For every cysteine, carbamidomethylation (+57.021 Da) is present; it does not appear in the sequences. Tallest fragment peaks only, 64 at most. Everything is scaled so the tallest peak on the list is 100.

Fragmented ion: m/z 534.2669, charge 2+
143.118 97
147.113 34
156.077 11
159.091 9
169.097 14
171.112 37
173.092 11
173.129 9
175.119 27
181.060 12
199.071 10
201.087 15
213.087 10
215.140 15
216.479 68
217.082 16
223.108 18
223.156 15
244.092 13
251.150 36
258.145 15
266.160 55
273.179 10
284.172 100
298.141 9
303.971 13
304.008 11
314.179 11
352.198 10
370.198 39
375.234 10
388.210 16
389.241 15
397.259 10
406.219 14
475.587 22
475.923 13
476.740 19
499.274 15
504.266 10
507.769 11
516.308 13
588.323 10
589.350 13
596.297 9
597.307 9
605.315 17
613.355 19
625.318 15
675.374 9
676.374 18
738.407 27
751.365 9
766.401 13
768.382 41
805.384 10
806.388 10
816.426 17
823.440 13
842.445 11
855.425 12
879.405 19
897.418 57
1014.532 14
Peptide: GIEYTDLEK - 0.99
Modifications: none
Molecular formula: C47H74N10O18
Calculated monoisotopic mass: 1066.5183 Da
Mass error: +0.9 ppm
Matched intensity: 27%
Neutral mass: 1066.519 Da
Labelled peaks: 143.118 a2+, 147.113 y1+, 171.112 b2+, 258.145 y2-H2O+, 389.241 y3+, 504.266 y4+, 605.315 y5+, 751.365 y6-NH3+, 768.382 y6+, 879.405 y7-H2O+, 897.418 y7+

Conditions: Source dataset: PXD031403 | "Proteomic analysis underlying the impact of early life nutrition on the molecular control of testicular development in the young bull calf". The sample was prepared from Bos taurus. Sample conditions: material: testes parenchyma. Digestion of the proteins employed trypsin. Fragmentation: HCD; instrument: Q Exactive.